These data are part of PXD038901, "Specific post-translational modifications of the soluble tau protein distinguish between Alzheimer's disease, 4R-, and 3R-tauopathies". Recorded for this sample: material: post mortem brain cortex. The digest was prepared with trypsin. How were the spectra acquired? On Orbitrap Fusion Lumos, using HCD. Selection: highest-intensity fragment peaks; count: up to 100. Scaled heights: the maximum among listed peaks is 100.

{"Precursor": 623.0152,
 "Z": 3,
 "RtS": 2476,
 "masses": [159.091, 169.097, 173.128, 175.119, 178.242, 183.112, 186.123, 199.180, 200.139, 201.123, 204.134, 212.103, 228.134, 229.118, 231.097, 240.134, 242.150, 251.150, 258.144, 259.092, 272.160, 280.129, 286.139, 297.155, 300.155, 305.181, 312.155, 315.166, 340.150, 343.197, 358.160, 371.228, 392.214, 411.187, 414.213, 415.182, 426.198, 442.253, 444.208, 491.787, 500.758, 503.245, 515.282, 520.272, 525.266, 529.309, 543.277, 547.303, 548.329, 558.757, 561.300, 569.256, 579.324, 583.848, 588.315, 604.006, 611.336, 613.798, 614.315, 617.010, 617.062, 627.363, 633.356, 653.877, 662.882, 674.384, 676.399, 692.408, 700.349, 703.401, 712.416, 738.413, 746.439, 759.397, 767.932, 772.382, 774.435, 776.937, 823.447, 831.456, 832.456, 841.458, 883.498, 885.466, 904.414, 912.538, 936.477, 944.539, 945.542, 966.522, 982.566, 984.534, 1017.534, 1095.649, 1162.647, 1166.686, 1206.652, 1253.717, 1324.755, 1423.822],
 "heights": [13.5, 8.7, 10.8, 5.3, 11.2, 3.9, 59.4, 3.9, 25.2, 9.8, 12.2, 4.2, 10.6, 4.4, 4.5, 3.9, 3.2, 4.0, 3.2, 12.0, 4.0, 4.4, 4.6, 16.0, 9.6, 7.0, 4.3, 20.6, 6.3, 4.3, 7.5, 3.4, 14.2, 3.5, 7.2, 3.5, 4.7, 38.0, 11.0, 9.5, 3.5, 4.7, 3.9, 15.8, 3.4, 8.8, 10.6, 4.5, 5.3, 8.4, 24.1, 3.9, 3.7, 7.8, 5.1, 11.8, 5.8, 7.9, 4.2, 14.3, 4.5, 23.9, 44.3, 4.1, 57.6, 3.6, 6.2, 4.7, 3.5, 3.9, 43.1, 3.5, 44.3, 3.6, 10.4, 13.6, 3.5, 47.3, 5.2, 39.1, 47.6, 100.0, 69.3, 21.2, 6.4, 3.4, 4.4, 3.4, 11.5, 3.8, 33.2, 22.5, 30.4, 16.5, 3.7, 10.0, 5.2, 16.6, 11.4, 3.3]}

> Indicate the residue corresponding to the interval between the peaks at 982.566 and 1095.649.
Spacing 113.083 -> leucine or isoleucine (L/I), residue mass 113.084.

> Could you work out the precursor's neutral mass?
The calculation (m/z − 1.00728) × 3 returns 1866.024 Da.

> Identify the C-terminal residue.
Lysine, written K.

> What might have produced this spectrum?
GKEEVASALVHILQSTGK (near certain, 99%)

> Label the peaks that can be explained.
169.10 is b2-17, 186.12 is b2, 201.12 is EV-28 internal, 204.13 is y2, 229.12 is EV internal, 231.10 is EE-28 internal, 240.13 is KE-18 internal, 242.15 is LQ internal, 251.15 is HI internal, 258.14 is KE internal, 259.09 is EE internal, 272.16 is SAL internal, 297.16 is b3-18, 300.16 is EVA internal, 305.18 is y3, 315.17 is b3, 340.15 is EEV-18 internal, 343.20 is ASAL internal, 358.16 is EEV internal, 371.23 is SALV internal, 392.21 is y4, 426.20 is b4-18, 442.25 is y8^2+, 444.21 is b4, 491.79 is y9^2+, 503.25 is y5-17, 515.28 is a5, 520.27 is y5, 525.27 is b5-18, 543.28 is b5, 548.33 is y10^2+, 561.30 is b11^2+, 583.85 is y11^2+, 604.01 is y17^3+, 614.32 is b6, 617.01 is precursor-18^3+, 627.36 is y12^2+, 633.36 is y6, 653.88 is y13-18^2+, 662.88 is y13^2+, 674.38 is b13^2+, 712.42 is y14^2+, 738.41 is b14^2+, 746.44 is y7, 767.93 is y15-18^2+, 772.38 is b8, 776.94 is y15^2+, 823.45 is b16-18^2+, 832.46 is b16^2+, 841.46 is y16^2+, 883.50 is y8, 885.47 is b9, 966.52 is b10-18, 982.57 is y9, 984.53 is b10, 1095.65 is y10, 1166.69 is y11, 1253.72 is y12, 1324.76 is y13, 1423.82 is y14